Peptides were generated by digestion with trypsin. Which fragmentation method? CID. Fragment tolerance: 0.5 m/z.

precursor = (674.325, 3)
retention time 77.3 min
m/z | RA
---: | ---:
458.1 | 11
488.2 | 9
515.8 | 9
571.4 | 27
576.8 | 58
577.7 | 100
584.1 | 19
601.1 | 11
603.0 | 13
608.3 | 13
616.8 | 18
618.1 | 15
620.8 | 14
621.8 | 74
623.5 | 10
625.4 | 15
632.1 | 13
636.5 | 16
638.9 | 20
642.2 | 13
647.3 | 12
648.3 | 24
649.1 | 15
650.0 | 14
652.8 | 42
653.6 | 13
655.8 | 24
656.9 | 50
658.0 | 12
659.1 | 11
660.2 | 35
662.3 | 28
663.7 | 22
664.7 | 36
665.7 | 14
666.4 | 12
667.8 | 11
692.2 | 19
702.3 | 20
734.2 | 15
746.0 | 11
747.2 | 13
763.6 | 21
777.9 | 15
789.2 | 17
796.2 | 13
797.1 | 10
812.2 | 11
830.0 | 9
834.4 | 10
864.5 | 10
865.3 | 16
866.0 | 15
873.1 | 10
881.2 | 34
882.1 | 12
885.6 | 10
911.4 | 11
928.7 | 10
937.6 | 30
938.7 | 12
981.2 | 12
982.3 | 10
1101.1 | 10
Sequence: SIGEEC[+57.0215]IQEDELMNLLK
Reliability: 90%
Not ruled out: nothing close
Explained intensity: 8%; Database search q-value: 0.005; Measured neutral mass: 2019.953 Da; Stretches of unproven order: S1-I7, Q8-L12, M13-L15, L16-K17
Fragment annotation:
488.2 y8++ or a5
616.8 y10++
702.3 b12++
789.2 b7
881.2 b15++